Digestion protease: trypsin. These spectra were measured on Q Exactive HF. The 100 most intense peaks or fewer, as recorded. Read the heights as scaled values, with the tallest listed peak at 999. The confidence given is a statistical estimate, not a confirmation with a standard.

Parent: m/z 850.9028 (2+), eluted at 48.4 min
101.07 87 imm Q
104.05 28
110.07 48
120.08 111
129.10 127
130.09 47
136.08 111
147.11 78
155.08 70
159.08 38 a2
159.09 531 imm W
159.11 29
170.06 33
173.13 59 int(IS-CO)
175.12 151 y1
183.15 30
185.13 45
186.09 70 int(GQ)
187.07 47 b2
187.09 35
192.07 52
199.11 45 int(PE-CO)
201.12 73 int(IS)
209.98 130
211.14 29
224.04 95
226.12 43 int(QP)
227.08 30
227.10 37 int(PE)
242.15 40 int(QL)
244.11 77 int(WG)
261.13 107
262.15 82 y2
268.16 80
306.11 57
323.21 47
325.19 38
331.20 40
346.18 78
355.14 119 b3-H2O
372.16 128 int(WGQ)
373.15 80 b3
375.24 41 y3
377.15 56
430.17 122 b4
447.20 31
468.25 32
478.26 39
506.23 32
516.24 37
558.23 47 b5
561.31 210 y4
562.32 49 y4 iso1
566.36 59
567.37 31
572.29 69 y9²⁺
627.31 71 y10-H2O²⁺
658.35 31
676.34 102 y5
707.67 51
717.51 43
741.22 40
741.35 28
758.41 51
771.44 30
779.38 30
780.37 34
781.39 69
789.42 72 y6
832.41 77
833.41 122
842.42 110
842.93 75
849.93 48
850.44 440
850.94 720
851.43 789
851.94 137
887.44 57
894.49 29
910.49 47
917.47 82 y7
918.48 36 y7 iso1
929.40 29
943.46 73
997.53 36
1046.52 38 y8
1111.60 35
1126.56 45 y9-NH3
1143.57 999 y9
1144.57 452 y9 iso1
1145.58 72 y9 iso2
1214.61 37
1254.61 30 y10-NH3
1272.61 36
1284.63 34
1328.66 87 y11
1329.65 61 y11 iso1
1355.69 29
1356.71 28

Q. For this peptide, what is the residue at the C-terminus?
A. Arginine, i.e. R.

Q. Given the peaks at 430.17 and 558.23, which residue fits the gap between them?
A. The separation is 128.06, consistent with glutamine (Q) at residue mass 128.06.

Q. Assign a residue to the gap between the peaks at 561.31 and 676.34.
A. The two peaks differ by 115.03; this matches aspartate (D), residue mass 115.03.

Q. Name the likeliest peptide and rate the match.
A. GEWGQPEQLDWISR (prob. 99%)